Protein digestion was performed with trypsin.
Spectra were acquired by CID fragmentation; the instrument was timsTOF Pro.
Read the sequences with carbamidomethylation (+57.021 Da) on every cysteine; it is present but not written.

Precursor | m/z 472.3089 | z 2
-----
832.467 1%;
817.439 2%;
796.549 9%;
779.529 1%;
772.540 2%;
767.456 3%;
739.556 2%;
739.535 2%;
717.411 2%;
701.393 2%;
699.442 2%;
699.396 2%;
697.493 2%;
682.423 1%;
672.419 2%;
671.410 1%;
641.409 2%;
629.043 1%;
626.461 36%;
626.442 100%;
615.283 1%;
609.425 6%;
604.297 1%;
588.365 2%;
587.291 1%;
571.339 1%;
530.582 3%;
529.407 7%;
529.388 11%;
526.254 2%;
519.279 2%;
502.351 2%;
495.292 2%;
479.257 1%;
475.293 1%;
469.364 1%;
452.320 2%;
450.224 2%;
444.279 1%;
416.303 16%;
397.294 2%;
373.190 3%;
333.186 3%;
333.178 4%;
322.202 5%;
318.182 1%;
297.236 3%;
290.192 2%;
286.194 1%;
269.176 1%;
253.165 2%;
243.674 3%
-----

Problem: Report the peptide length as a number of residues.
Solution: The peptide is 8 residues long.

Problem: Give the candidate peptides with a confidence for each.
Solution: FGIPIIKR
Confidence: 99%

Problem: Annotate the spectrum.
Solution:
286.194,y2-NH3
290.192,a3
318.182,b3
416.303,y3
529.388,y4
626.442,y5
641.409,b6
779.529,y7-NH3
796.549,y7